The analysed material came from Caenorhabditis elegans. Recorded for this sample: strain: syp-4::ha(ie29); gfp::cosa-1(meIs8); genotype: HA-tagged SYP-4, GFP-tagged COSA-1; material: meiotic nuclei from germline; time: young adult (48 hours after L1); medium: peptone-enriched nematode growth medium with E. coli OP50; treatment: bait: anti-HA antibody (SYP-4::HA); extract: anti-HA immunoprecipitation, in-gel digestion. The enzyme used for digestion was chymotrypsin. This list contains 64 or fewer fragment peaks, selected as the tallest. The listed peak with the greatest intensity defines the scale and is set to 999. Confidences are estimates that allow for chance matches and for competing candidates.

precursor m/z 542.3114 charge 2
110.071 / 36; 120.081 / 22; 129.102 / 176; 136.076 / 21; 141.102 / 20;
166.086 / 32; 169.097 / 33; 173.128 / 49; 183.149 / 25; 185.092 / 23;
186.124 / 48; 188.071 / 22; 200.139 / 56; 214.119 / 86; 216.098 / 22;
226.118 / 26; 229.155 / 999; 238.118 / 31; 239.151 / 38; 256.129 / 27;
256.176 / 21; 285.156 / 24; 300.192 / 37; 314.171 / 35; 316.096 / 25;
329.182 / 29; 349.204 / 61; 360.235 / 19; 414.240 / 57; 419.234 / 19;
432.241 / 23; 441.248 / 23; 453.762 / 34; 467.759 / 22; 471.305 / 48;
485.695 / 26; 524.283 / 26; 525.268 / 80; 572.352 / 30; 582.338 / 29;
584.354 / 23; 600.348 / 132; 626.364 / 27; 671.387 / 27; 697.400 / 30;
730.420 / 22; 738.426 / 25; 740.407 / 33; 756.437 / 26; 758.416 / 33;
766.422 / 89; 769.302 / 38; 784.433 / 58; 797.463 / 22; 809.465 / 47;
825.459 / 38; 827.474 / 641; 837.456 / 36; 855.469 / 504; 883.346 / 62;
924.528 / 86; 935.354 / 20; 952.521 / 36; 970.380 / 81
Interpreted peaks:
ion	m/z
y2 +PL	229.155
y3 +A	300.192
b2 +VR	256.176
b4 +SK	471.305
b5 +E	600.348
b6 +P	697.400
b6^2+	349.204
b7 +S	784.433
b8 +A	855.469
b9 +P	952.521
b2-NH3	239.151
b5-H2O	582.338
b7-H2O	766.422
b8-H2O	837.456
b8-H2O^2+	419.234
b9-H2O^2+	467.759
a5	572.352
a7	756.437
a8	827.474
a9	924.528
int(AP-CO)	141.102
int(AP)	169.097
int(PS)	185.092
int(PSA-H2O)	238.118
int(PSA)	256.129
Best match: VRSKEPSAPL (99%)
Modifications: none
Intensity explained: 67%
Bond coverage: 7 of 9
Organism: Caenorhabditis elegans